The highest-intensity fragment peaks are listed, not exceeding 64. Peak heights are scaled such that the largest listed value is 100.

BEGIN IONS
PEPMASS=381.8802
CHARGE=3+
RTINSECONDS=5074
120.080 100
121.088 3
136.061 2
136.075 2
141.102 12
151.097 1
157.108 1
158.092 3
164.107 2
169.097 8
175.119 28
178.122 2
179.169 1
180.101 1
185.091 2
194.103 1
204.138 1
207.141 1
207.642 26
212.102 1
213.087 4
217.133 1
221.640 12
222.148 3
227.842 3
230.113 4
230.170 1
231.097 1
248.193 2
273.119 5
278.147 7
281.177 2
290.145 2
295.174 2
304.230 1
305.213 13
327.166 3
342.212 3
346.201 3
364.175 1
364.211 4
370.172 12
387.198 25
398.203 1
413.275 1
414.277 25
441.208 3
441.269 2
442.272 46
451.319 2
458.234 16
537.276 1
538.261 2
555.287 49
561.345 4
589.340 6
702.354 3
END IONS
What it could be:
1. (+304.21)-HFPAPDR, confident, 99%
PTMs: a TMTpro tag on the N-terminus
Molecular formula: C46[13C]7H79N13[15N]2O13
Calculated monoisotopic mass: 1142.6157 Da
Precursor error: +2.7 ppm
Cleavages seen: 6 of 6
Source protein: Protein strawberry notch homolog 1 (SBNO1, A3KN83)
Protein positions: 668-674
Species: Homo sapiens
Measured neutral mass: 1142.619 Da
Residues whose order the peaks leave open: none
Annotation: 120.08 Imm-F; 555.29 y5; 442.27 b1; 175.12 y1; 387.20 y3; 414.28 a1; 458.23 y4; 305.21 whole tag; 221.64 b1^2+; 141.10 int PA-CO; 370.17 y3-NH3; 169.10 int PA; 278.15 y5^2+; 589.34 b2; 273.12 y2-NH3; 213.09 int PD; 561.35 a2; 702.35 y6; 158.09 y1-NH3; 441.21 y4-NH3; 290.15 y2; 538.26 y5-NH3; 295.17 b2^2+; 185.09 int PD-CO; 537.28 y5-H2O; 194.10 y3^2+; 157.11 y1-H2O

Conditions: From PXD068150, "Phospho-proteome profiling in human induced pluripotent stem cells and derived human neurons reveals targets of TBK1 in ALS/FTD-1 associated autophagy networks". Origin (species): Homo sapiens. Sample details: method: TMTpro 18-plex, Orbitrap HCD MS2. Cleaved with trypsin. Fragmentation technique: HCD.